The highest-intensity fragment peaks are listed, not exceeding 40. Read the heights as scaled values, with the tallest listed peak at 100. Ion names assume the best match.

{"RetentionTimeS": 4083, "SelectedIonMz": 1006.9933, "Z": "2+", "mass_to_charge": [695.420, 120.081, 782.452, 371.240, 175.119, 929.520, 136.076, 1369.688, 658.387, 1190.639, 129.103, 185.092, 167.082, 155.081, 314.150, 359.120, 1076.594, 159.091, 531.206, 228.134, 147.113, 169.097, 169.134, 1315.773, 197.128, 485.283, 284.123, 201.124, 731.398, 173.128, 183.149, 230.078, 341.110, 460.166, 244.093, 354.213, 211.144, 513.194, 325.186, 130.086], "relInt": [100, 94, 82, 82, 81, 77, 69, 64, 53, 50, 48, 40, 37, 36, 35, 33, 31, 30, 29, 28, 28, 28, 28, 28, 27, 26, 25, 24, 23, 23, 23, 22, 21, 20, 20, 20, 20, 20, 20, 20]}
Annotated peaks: -
Proposed peptide: none found
Measured neutral mass: 2011.972 Da

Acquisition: This sample is of Homo sapiens origin. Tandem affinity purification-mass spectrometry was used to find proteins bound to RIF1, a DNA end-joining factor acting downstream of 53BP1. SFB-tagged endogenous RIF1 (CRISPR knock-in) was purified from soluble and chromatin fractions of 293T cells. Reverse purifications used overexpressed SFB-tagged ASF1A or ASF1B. Streptavidin then S-protein tandem affinity purification from NETN lysates; SDS-PAGE, Coomassie bands excised, in-gel trypsin digestion; nano RP-HPLC 5-35% acetonitrile gradient; Q Exactive HF positive mode DDA; Mascot search. Recorded for this sample: strain: HEK293T; material: cells; genotype: overexpression of SFB-tagged ASF1B; treatment: bait: SFB-ASF1B; extract: tandem affinity purification. The protease here was trypsin. Fragmentation was carried out by HCD, with Q Exactive HF as the instrument.